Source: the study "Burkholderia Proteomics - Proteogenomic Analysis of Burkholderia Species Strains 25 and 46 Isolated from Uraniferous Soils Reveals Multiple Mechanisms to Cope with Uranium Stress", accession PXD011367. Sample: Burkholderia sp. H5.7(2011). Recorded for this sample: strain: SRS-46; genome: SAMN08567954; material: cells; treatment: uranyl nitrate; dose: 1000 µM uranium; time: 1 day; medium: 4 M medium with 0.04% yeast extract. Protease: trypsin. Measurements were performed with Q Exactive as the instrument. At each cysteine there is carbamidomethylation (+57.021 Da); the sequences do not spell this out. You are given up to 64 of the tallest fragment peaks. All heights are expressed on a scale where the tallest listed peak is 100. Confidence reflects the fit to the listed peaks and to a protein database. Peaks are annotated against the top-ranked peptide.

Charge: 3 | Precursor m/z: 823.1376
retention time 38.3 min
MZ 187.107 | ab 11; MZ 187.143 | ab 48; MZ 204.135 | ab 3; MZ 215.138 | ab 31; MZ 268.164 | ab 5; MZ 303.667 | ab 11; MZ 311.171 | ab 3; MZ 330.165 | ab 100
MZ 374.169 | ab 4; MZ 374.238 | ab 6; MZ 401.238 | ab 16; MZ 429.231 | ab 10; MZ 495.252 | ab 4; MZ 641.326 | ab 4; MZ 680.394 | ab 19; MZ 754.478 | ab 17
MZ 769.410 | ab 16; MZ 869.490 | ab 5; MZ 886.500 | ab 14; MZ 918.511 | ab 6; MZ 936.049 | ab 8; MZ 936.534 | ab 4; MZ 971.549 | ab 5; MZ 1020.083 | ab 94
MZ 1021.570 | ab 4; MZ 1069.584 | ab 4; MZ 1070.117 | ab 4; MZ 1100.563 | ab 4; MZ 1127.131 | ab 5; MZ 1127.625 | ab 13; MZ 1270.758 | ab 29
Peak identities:
- 204.135: y2 +GK
- 374.238: y4 +AV
- 754.478: y8
- 1270.758: y13
- 886.500: y18^2
- 936.049: y19^2 +V
- 971.549: y20^2 +A
- 1020.083: y21^2 +P
- 1127.131: y23^2 +DV
- 215.138: b2 +TL
- 330.165: b3 +D
- 429.231: b4 +V
- 187.107: y2-17
- 187.143: a2
- 401.238: a4
- 268.164: int(VPA)
- 1127.625: y23^2 M+1
Interpretation: TLDVPAVSSAQKPYAGKPVAIAVGK
Conf.: 0.90
Mods: none; Elemental formula: C112H187N29O33; Precursor error: +2.6 ppm; Bonds covered: 10 of 24; Order not fixed by the main ion series: T1-L2, S8-K12, P13-K17, P18-I21, A22-V23, G24-K25